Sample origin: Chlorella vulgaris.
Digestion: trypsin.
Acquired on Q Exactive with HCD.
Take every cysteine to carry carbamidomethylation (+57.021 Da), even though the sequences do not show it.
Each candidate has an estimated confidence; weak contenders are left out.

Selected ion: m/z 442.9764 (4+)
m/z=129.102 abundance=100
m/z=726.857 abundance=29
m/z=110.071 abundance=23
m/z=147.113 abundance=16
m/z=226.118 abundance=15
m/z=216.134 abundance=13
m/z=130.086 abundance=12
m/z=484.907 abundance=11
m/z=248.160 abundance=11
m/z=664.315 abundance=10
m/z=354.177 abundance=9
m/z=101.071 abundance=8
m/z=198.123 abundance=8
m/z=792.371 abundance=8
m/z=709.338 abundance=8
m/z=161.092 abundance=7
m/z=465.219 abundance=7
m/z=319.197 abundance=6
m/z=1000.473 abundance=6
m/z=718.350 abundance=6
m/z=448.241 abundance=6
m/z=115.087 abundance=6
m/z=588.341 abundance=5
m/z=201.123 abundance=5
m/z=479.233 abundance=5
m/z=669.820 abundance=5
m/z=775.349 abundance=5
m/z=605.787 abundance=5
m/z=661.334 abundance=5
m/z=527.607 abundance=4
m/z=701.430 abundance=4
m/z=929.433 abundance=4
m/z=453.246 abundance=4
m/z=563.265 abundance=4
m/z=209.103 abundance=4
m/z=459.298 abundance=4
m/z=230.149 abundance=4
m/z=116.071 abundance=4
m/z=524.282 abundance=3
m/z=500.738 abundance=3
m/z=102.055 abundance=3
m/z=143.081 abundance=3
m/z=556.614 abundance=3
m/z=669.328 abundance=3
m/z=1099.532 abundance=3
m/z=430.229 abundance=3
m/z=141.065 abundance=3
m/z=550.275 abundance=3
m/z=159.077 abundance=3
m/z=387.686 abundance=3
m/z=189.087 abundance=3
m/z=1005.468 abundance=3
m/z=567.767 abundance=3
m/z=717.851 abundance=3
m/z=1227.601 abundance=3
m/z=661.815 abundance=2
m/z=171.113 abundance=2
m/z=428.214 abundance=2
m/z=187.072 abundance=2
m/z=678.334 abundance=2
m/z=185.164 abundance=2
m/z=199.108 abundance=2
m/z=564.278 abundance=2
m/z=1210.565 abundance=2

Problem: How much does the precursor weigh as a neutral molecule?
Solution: In daltons, 1767.876, from (m/z − 1.00728) × 4.

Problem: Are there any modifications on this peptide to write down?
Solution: Nope.

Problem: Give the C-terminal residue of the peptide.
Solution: Lysine, symbol K.

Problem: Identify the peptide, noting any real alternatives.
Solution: TSKPQQVAHQTDEATK, 99%

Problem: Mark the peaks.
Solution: 101.071 is Imm-Q, 102.055 is Imm-E, 110.071 is Imm-H, 116.071 is y2-NH3++, 129.102 is y1-H2O, 130.086 is y1-NH3, 147.113 is y1, 161.092 is a2, 171.113 is internal VA, 189.087 is b2, 198.123 is internal PQ-CO, 199.108 is b4-NH3++, 209.103 is internal AH, 216.134 is internal SK, 226.118 is internal PQ, 230.149 is y2-H2O, 248.160 is y2, 319.197 is y3, 354.177 is internal PQQ, 387.686 is y7-H2O++, 430.229 is y4-H2O, 448.241 is y4, 453.246 is internal PQQV, 465.219 is y8++, 484.907 is y13+++, 500.738 is y9++, 524.282 is b5-H2O, 527.607 is y14+++, 550.275 is y10++, 556.614 is y15+++, 563.265 is y5, 605.787 is y11-NH3++, 661.334 is b12++, 664.315 is y6, 669.328 is y12-H2O++, 669.820 is y12-NH3++, 678.334 is y12++, 717.851 is y13-H2O++, 718.350 is y13-NH3++, 726.857 is y13++, 775.349 is y7-NH3, 792.371 is y7, 929.433 is y8, 1000.473 is y9, 1099.532 is y10, 1210.565 is y11-NH3, 1227.601 is y11